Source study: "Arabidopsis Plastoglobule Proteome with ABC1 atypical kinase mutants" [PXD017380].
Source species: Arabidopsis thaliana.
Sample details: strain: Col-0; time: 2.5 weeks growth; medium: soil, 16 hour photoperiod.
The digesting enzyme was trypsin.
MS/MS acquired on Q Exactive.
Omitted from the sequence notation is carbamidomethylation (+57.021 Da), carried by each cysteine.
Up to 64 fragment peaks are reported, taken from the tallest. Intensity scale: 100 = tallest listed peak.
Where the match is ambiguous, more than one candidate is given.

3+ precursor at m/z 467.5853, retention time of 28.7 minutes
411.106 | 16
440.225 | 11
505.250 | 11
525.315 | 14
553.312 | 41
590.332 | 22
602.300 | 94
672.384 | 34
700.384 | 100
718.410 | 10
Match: GREPLFVPCTPK
Conf.: 90%
Close rivals: nothing close
Modified residues: only the fixed ones
Formula: C63H101N17O17S
Theoretical neutral mass: 1399.7282 Da
Matched intensity: 87%
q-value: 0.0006
Precursor neutral mass: 1399.734 Da
Peak labels:
440.225	b4
505.250	y4
525.315	a5
553.312	b5
602.300	y5
672.384	a6
700.384	b6